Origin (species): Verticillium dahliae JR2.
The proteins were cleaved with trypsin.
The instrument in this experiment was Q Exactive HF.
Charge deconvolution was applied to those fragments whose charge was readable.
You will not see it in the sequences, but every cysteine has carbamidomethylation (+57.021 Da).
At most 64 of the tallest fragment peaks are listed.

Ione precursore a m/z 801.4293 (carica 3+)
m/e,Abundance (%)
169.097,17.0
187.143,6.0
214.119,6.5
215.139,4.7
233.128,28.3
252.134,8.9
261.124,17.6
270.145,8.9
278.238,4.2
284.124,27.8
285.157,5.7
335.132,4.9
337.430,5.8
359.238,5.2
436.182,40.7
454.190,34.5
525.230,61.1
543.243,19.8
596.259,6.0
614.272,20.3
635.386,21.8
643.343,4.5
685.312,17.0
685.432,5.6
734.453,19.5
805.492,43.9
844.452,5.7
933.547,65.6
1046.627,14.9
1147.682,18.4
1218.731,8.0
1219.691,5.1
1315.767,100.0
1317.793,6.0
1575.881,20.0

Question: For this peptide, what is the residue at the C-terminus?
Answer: Arginine (R)

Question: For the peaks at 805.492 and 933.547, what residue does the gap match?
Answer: Taking the difference yields 128.055, in agreement with glutamine (Q), residue mass 128.059.

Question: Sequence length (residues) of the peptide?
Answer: It contains 24 residues.

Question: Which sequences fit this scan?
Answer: [-17.0265]-QATSTAAAAAPYPATLQAVYILAR (0.99)

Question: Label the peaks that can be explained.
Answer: 169.097 [AP internal], 187.143 [TL-CO internal], 214.119 [AAA internal], 215.139 [TL internal], 233.128 [PY-CO internal], 252.134 [PAT-H2O internal], 261.124 [PY internal], 270.145 [PAT internal], 284.124 [b3], 285.157 [AAAA internal], 359.238 [y3], 454.190 [b5-H2O], 525.230 [b6-H2O], 543.243 [b6], 596.259 [b7-H2O], 614.272 [b7], 635.386 [y5], 643.343 [PYPATL internal], 685.312 [b8], 734.453 [y6], 805.492 [y7], 933.547 [y8], 1046.627 [y9], 1147.682 [y10], 1218.731 [y11], 1315.767 [y12], 1575.881 [y14]

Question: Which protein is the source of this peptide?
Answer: FAD synthase (BJF96_g8847, A0A2J8DDF3), residues 137 to 160.

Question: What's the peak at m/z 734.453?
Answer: At m/z 734.453: y6, corresponding to the last 6 residues (VYILAR), charge 1+.